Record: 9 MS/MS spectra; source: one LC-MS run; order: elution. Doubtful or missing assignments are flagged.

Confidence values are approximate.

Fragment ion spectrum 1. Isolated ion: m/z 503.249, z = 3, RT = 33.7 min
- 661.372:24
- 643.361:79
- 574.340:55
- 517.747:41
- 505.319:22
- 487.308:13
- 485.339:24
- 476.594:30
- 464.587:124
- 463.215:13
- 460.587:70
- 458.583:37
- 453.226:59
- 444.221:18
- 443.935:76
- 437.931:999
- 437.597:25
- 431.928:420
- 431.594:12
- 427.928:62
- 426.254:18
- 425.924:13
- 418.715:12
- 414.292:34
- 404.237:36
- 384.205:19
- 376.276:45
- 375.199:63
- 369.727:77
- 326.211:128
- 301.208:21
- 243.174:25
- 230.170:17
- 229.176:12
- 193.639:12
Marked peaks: 376.276 -> y1 +K(+229.16); 505.319 -> y2 +E; 193.639 -> b1²⁺ +(+229.16)-R; 485.339 -> b2 +V; 243.174 -> b2²⁺; 375.199 -> b4²⁺ +PS(+79.97); 418.715 -> b5²⁺ +S; 487.308 -> y2-H2O; 574.340 -> y3-H3PO4; 661.372 -> y4-H3PO4; 463.215 -> y6-H3PO4²⁺; 326.211 -> b4-H3PO4²⁺; 369.727 -> b5-H3PO4²⁺; 453.226 -> b6-H3PO4²⁺; 517.747 -> b7-H3PO4²⁺; 230.170 -> tag ion
Candidates: {"(+229.16)-RVPS(+79.97)SS(+79.97)EK(+229.16)": "firm"}
Chemical formula: C52[13C]8H106N14[15N]2O24P2
Protein's organism: Plasmodium falciparum

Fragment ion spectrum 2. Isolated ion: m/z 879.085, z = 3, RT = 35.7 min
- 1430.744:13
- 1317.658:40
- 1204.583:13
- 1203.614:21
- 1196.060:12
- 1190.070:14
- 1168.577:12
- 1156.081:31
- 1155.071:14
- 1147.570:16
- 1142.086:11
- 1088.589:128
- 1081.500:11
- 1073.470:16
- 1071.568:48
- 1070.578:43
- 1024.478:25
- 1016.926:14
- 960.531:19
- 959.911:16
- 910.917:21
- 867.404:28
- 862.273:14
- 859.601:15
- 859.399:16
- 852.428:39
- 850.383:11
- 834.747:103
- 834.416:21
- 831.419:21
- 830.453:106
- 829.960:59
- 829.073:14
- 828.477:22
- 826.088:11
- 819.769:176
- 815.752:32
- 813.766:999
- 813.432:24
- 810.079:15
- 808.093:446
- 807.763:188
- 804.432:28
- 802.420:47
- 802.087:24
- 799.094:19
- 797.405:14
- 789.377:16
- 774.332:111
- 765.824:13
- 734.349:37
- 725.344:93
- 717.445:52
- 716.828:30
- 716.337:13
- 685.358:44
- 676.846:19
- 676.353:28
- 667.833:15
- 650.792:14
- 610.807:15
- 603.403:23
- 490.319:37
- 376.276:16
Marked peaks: 376.276 -> y1 +K(+229.16); 490.319 -> y2 +N; 603.403 -> y3 +I; 717.445 -> y4 +N; 960.531 -> y6 +NE; 1088.589 -> y7 +Q; 1203.614 -> y8 +D; 1317.658 -> y9 +N; 1430.744 -> y10 +I; 774.332 -> b10²⁺; 959.911 -> b13²⁺ +QNE; 1016.926 -> b14²⁺ +N; 1073.470 -> b15²⁺ +I; 828.477 -> y5-H2O; 1070.578 -> y7-H2O; 1071.568 -> y7-NH3; 610.807 -> b8-H3PO4²⁺; 650.792 -> b8-H2O²⁺; 667.833 -> b9-H3PO4²⁺; 725.344 -> b10-H3PO4²⁺; 765.824 -> b10-NH3²⁺; 789.377 -> b11-H3PO4²⁺; 910.917 -> b13-H3PO4²⁺; 1024.478 -> b15-H3PO4²⁺; 1081.500 -> b16-H3PO4²⁺
Candidates: {"(+229.16)-RRS(+79.97)NS(+79.97)NTINDQNENINK(+229.16)": "fair", "(+229.16)-RRSNS(+79.97)NT(+79.97)INDQNENINK(+229.16)": "speculative", "(+229.16)-RRS(+79.97)NSNT(+79.97)INDQNENINK(+229.16)": "speculative"}
The peaks do not settle the modification site.
Protein's organism: Plasmodium falciparum

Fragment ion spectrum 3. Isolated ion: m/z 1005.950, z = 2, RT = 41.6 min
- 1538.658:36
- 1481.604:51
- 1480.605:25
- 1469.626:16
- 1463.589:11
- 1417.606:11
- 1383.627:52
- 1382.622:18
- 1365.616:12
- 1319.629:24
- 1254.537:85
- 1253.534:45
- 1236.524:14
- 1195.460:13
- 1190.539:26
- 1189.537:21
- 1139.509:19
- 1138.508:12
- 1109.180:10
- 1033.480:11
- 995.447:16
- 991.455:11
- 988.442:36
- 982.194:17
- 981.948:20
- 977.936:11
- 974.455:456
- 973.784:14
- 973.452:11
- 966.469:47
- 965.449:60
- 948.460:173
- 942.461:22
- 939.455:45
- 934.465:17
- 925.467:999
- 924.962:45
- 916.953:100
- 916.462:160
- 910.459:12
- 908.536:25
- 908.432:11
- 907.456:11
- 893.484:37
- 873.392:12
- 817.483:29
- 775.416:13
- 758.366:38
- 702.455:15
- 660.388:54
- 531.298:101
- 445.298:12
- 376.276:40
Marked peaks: 376.276 -> y1 +K(+229.16); 758.366 -> y4 +TNS(+79.97); 873.392 -> y5 +D; 1480.605 -> y10; 531.298 -> b3 +(+229.16)-SVD; 1138.508 -> b8; 1253.534 -> b9 +D; 445.298 -> y2-H3PO4; 660.388 -> y4-H3PO4; 775.416 -> y5-H3PO4; 1382.622 -> y10-H3PO4; 1189.537 -> b9-CH4SO; 1190.539 -> b9-CH4SO 13C
Candidates: {"(+229.16)-SVDSNM(+15.99)C(+57.02)VDTNS(+79.97)K(+229.16)": "good", "(+229.16)-SVDSNM(+15.99)C(+57.02)VDT(+79.97)NSK(+229.16)": "speculative"}
The peaks do not settle the modification site.
Chemical formula: C71[13C]8H134N19[15N]2O33PS2
Protein's organism: Plasmodium falciparum

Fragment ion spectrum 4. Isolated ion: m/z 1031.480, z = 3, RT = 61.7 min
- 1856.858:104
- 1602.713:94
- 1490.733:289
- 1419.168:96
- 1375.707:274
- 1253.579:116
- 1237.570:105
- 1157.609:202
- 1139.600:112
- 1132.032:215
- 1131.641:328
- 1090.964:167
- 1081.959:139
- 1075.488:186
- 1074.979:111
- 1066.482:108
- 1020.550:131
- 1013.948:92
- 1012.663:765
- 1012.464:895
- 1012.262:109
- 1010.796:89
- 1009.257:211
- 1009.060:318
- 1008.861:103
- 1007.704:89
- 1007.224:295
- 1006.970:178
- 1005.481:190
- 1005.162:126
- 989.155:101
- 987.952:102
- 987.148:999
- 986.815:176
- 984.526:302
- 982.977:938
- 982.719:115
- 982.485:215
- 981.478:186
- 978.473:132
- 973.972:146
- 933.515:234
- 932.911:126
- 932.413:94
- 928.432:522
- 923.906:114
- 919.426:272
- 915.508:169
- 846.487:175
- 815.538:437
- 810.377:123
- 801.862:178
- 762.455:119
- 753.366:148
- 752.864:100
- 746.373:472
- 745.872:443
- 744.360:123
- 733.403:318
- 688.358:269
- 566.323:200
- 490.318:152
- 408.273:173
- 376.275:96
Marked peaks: 376.275 -> y1 +K(+229.16); 490.318 -> y2 +N; 733.403 -> y4 +NE; 846.487 -> y5 +I; 933.515 -> y6 +S; 1020.550 -> y7 +S; 1157.609 -> y8 +H; 815.538 -> b3 +(+229.16)-IK(+229.16)D; 408.273 -> b3²⁺; 1131.641 -> b6 +SND; 566.323 -> b6²⁺; 1375.707 -> b8 +ED; 688.358 -> b8²⁺; 1490.733 -> b9 +D; 745.872 -> b9²⁺; 915.508 -> y6-H2O; 1139.600 -> y8-H2O; 752.864 -> y11-H3PO4²⁺; 810.377 -> y12-H3PO4²⁺; 932.413 -> y14-H3PO4²⁺; 919.426 -> b12-H3PO4²⁺; 987.952 -> b13-H3PO4²⁺; 1074.979 -> b15-H3PO4²⁺; 746.373 -> b9²⁺ 13C; 753.366 -> y11-H3PO4²⁺ 13C; 932.911 -> y14-H3PO4²⁺ 13C; 1075.488 -> b15-H3PO4²⁺ 13C
Candidates: {"(+229.16)-IK(+229.16)DSNDEDDS(+79.97)YDHSSINENK(+229.16)": "firm"}
Chemical formula: C117[13C]12H202N30[15N]3O52P
Protein's organism: Plasmodium falciparum

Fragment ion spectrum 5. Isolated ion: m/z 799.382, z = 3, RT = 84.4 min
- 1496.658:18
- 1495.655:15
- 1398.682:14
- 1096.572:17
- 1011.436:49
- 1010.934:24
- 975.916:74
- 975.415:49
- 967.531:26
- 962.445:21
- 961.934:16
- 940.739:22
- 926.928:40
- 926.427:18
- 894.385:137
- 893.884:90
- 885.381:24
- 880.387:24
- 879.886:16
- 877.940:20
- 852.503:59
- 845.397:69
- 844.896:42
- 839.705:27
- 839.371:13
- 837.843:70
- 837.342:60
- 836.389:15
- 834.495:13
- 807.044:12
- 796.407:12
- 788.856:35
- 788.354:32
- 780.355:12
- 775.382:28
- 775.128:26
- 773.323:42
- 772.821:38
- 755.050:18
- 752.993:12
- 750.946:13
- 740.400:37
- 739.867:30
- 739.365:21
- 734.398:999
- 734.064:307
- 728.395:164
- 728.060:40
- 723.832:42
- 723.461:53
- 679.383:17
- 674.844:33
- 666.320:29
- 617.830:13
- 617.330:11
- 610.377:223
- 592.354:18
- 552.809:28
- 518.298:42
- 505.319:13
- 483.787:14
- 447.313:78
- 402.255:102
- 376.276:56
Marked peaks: 376.276 -> y1 +K(+229.16); 447.313 -> y2 +A; 610.377 -> y3 +Y; 723.461 -> y4 +I; 852.503 -> y5 +E; 967.531 -> y6 +D; 1096.572 -> y7 +E; 402.255 -> b3²⁺ +(+229.16)-K(+229.16)TD; 483.787 -> b4²⁺ +Y; 772.821 -> b8²⁺; 837.342 -> b9²⁺ +E; 893.884 -> b10²⁺ +I; 975.415 -> b11²⁺ +Y; 1010.934 -> b12²⁺ +A; 834.495 -> y5-H2O; 1495.655 -> y10-H3PO4; 518.298 -> b5-H3PO4²⁺; 666.320 -> b7-H3PO4²⁺; 723.832 -> b8-H3PO4²⁺; 788.354 -> b9-H3PO4²⁺; 844.896 -> b10-H3PO4²⁺; 926.427 -> b11-H3PO4²⁺; 773.323 -> b8²⁺ 13C; 788.856 -> b9-H3PO4²⁺ 13C; 837.843 -> b9²⁺ 13C; 845.397 -> b10-H3PO4²⁺ 13C; 894.385 -> b10²⁺ 13C; 975.916 -> b11²⁺ 13C; 1011.436 -> b12²⁺ 13C; 1496.658 -> y10-H3PO4 13C
Candidates: {"(+229.16)-K(+229.16)TDYS(+79.97)S(+79.97)EDEIYAK(+229.16)": "firm"}
Chemical formula: C91[13C]12H163N18[15N]3O39P2
Protein's organism: Plasmodium falciparum

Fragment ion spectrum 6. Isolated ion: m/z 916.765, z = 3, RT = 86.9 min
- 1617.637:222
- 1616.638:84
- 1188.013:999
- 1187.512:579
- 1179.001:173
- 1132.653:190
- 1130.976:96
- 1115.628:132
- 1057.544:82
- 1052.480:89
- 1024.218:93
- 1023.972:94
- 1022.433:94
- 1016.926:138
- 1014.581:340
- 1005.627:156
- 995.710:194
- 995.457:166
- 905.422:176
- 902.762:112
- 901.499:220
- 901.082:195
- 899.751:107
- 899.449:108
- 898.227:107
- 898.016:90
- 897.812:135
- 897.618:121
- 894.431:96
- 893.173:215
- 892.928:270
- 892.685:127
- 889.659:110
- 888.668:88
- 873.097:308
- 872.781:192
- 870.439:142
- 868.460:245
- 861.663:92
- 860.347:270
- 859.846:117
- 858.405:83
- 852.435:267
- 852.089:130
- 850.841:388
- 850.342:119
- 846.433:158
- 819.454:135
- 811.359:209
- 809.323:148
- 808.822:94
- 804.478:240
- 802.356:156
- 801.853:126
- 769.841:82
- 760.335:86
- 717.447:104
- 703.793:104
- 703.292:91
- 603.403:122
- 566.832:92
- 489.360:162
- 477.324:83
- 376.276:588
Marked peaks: 376.276 -> y1 +K(+229.16); 489.360 -> y2 +I; 603.403 -> y3 +N; 717.447 -> y4 +N; 804.478 -> y5 +S; 1132.653 -> y8 +TLN; 566.832 -> y8²⁺; 1022.433 -> b7; 1616.638 -> b12; 901.499 -> y6-NH3; 1014.581 -> y7-NH3; 1115.628 -> y8-NH3
Candidates: {"(+229.16)-ESMNDDTANS(+79.97)EITLNSNNIK(+229.16)": "fair", "(+229.16)-ES(+79.97)MNDDTANSEITLNSNNIK(+229.16)": "speculative", "(+229.16)-ESMNDDT(+79.97)ANSEITLNSNNIK(+229.16)": "speculative"}
The peaks do not settle the modification site.
Protein's organism: Plasmodium falciparum

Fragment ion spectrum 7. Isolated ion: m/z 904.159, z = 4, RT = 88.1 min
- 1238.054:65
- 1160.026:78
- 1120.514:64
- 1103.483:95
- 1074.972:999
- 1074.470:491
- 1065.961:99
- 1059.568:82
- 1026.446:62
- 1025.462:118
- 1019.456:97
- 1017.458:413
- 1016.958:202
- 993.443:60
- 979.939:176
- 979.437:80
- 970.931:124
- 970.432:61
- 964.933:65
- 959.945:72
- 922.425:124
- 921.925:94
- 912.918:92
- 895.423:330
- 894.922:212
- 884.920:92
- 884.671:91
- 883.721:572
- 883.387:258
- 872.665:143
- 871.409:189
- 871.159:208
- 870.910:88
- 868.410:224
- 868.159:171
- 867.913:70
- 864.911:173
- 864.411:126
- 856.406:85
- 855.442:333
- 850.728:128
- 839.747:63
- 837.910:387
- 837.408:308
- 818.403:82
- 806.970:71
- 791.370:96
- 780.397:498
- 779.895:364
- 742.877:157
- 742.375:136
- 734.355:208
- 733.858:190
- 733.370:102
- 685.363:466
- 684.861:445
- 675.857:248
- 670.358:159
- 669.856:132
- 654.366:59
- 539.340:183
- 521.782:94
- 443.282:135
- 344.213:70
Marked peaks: 539.340 -> y2 +YK(+229.16); 654.366 -> y3 +D; 521.782 -> y6²⁺ +TMR; 791.370 -> y11²⁺; 344.213 -> b1 +(+229.16)-N; 443.282 -> b2 +V; 1059.568 -> b7; 779.895 -> b11²⁺; 837.408 -> b12²⁺ +D; 894.922 -> b13²⁺ +D; 1016.958 -> b15²⁺ +ED; 1074.470 -> b16²⁺ +D; 684.861 -> y10-H3PO4²⁺; 742.375 -> y11-H3PO4²⁺; 864.411 -> y13-H3PO4²⁺; 921.925 -> y14-H3PO4²⁺; 979.437 -> y15-H3PO4²⁺; 1065.961 -> b16-NH3²⁺; 685.363 -> y10-H3PO4²⁺ 13C; 742.877 -> y11-H3PO4²⁺ 13C; 780.397 -> b11²⁺ 13C; 837.910 -> b12²⁺ 13C; 864.911 -> y13-H3PO4²⁺ 13C; 895.423 -> b13²⁺ 13C; 922.425 -> y14-H3PO4²⁺ 13C; 979.939 -> y15-H3PO4²⁺ 13C; 1017.458 -> b15²⁺ 13C; 1074.972 -> b16²⁺ 13C
Candidates: {"(+229.16)-NVPLYNERNNDDDEDDGISS(+79.97)TMRDYK(+229.16)": "tentative", "(+229.16)-NVPLYNERNNDDDEDDGIS(+79.97)STMRDYK(+229.16)": "speculative"}
The peaks do not settle the modification site.
Protein's organism: Plasmodium falciparum

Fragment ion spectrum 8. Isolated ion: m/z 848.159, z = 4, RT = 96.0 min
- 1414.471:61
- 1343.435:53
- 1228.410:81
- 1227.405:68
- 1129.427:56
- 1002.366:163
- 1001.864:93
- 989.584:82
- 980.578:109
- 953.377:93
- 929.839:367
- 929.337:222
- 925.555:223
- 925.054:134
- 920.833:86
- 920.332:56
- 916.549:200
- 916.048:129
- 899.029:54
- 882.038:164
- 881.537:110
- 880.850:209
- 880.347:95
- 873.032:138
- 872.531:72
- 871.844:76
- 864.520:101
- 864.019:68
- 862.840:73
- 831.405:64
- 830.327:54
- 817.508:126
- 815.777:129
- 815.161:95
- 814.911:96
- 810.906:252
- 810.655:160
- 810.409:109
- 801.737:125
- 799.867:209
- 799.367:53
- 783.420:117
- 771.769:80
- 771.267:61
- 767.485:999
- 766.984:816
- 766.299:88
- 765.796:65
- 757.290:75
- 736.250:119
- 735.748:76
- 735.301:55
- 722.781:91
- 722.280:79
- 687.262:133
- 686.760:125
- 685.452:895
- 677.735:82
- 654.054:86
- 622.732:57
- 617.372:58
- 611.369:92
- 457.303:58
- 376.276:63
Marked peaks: 376.276 -> y1 +K(+229.16); 685.452 -> y9²⁺; 457.303 -> y9³⁺; 766.984 -> y10²⁺ +Y; 817.508 -> y11²⁺ +T; 881.537 -> y12²⁺ +Q; 925.054 -> y13²⁺ +S; 1227.405 -> b9; 735.748 -> b12²⁺ +DAG; 771.267 -> b13²⁺ +A; 929.337 -> b16²⁺ +SQT; 872.531 -> y12-H2O²⁺; 873.032 -> y12-NH3²⁺; 916.048 -> y13-H2O²⁺; 980.578 -> y15-NH3²⁺; 1129.427 -> b9-H3PO4; 622.732 -> b10-H3PO4²⁺; 686.760 -> b12-H3PO4²⁺; 722.280 -> b13-H3PO4²⁺; 765.796 -> b14-H3PO4²⁺; 880.347 -> b16-H3PO4²⁺; 920.332 -> b16-H2O²⁺; 1001.864 -> b17-H2O²⁺; 687.262 -> b12-H3PO4²⁺ 13C; 722.781 -> b13-H3PO4²⁺ 13C; 736.250 -> b12²⁺ 13C; 766.299 -> b14-H3PO4²⁺ 13C; 767.485 -> y10²⁺ 13C; 771.769 -> b13²⁺ 13C; 882.038 -> y12²⁺ 13C; 916.549 -> y13-H2O²⁺ 13C; 920.833 -> b16-H2O²⁺ 13C; 925.555 -> y13²⁺ 13C; 929.839 -> b16²⁺ 13C; 1002.366 -> b17-H2O²⁺ 13C; 1228.410 -> b9 13C
Candidates: {"(+42.01)-S(+79.97)DHEMYDNIDAGASQTYPVQAGAIK(+229.16)K(+229.16)": "good"}
Chemical formula: C138[13C]8H228N35[15N]2O51PS
Protein's organism: Plasmodium falciparum

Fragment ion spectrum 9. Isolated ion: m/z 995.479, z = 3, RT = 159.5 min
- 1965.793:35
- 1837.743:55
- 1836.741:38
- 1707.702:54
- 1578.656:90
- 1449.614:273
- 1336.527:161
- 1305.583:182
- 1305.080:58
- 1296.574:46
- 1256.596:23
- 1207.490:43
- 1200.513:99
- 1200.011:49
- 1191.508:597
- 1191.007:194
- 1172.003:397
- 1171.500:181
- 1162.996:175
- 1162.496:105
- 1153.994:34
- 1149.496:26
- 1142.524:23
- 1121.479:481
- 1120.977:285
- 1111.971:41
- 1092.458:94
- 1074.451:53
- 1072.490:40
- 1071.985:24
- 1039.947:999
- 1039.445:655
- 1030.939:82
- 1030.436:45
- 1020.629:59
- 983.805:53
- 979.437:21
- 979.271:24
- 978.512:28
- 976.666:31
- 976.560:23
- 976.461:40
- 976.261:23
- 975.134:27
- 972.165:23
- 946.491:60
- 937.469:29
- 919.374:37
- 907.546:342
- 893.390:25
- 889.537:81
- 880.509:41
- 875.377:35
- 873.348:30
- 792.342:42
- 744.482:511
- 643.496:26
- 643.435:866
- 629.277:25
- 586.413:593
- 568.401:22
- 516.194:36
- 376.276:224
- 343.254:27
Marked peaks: 376.276 -> y1 +K(+229.16); 586.413 -> y3 +PL; 643.435 -> y4 +G; 744.482 -> y5 +T; 907.546 -> y6 +Y; 1020.629 -> y7 +L; 343.254 -> b1 +(+229.16)-I; 1092.458 -> b7; 1207.490 -> b8 +D; 1336.527 -> b9 +E; 1449.614 -> b10 +I; 1578.656 -> b11 +E; 1707.702 -> b12 +E; 1836.741 -> b13 +E; 568.401 -> y3-H2O; 889.537 -> y6-H2O; 1074.451 -> b7-H2O; 516.194 -> int(EEEQ); 1837.743 -> b13 13C
Candidates: {"(+229.16)-IS(+79.97)NSS(+79.97)TIDEIEEEQLYTGPLK(+229.16)": "speculative", "(+229.16)-ISNS(+79.97)S(+79.97)TIDEIEEEQLYTGPLK(+229.16)": "speculative", "(+229.16)-IS(+79.97)NS(+79.97)STIDEIEEEQLYTGPLK(+229.16)": "speculative"}
The peaks do not settle the modification site.
Protein's organism: Plasmodium falciparum

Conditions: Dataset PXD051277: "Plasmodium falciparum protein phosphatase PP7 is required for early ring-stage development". The biological material was derived from Plasmodium falciparum 3D7. Recorded for this sample: strain: 3D7 DiCre PP7-HA:loxP; material: schizonts (saponin-lysed parasite pellet); medium: RPMI 1640 with Albumax II in human erythrocytes; extract: SMOAC phosphopeptide enrichment, basic reversed-phase fractionation; tmt channels: vehicle (DMSO) vs rapamycin-induced PP7 disruption, 5 each; fraction: fraction 4. Proteins were digested with trypsin. The peptide ions were fragmented by CID; the mass spectrometer was Orbitrap Eclipse.